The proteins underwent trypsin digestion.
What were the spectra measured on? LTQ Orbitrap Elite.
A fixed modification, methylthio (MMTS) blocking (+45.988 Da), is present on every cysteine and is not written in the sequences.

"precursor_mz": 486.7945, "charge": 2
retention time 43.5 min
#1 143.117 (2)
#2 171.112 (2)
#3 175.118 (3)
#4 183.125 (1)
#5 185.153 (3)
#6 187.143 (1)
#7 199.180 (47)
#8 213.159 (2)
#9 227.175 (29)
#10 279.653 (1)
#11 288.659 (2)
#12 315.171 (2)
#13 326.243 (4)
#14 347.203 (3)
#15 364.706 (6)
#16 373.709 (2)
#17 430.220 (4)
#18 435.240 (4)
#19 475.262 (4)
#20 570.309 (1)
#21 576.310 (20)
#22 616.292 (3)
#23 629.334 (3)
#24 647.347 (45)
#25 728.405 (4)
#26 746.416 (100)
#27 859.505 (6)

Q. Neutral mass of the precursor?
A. First m/z − 1.00728, then × 2: 971.574 Da.

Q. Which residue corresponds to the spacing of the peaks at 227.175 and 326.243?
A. Between the peaks lies a gap of 99.068, matching valine (V), for which the residue mass is 99.068.

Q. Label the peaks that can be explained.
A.
y1 +R: 175.12
y3 +TA: 347.20
y4 +Q: 475.26
y5 +T: 576.31
y5++: 288.66
y6 +A: 647.35
y7 +V: 746.42
y7++: 373.71
y8 +I: 859.51
b2 +LI: 227.18
b3 +V: 326.24
y5-H2O++: 279.65
y6-H2O: 629.33
y6-H2O++: 315.17
y7-H2O: 728.41
y7-H2O++: 364.71
a2: 199.18
internal VA-CO: 143.12
internal VA: 171.11
internal IV: 213.16

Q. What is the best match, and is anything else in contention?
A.
1. LIVATQTAR | 0.99

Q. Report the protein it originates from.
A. Uncharacterized protein (POCTA_138.1.T0700183, A0A8S1VNC4, Paramecium octaurelia), residues 61 to 69.

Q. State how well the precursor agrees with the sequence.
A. We calculate m/z 486.7955, so the error is -2.0 ppm.